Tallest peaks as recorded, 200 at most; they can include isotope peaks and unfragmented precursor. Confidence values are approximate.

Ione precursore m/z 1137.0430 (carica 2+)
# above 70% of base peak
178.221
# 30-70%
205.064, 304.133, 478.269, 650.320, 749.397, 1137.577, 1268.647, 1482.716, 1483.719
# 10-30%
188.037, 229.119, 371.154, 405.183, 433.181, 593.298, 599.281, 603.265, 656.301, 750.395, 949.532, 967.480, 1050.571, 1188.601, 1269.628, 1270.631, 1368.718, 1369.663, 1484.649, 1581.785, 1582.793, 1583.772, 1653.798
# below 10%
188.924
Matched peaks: 478.269 = y4, 593.298 = y5 +D, 650.320 = y6 +G, 749.397 = y7 +V, 1050.571 = y10 +TTV, 1268.647 = y12 +SM, 1482.716 = y14 +DV, 1581.785 = y15 +V, 205.064 = b2 +GM(+15.99), 304.133 = b3 +V, 433.181 = b4 +E, 405.183 = a4, 229.119 = int. VE, 750.395 = y7 iso1, 1483.719 = y14 iso1, 1582.793 = y15 iso1
Proposed sequence: GM(+15.99)VESTAVDVSMTTVVGDTMVK, very high, 99%
Chemical formula: C93H161N23O36S3 | Protein: Uncharacterized protein (I4F81_009581, A0ACC3CAQ7) | Location: 362-383 | Measured neutral mass: 2272.071 Da | Order not fixed by the main ion series: G1-M2, S5-A7, D9-V10, S11-M12, T13-V15, T19-K22

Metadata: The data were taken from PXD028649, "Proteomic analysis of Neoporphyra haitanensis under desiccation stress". Species of origin: Pyropia haitanensis. The sample: material: thalli; treatment: hydrated (control). Digestion protease: trypsin. Fragment spectra were generated by HCD and measured on Orbitrap Fusion Lumos.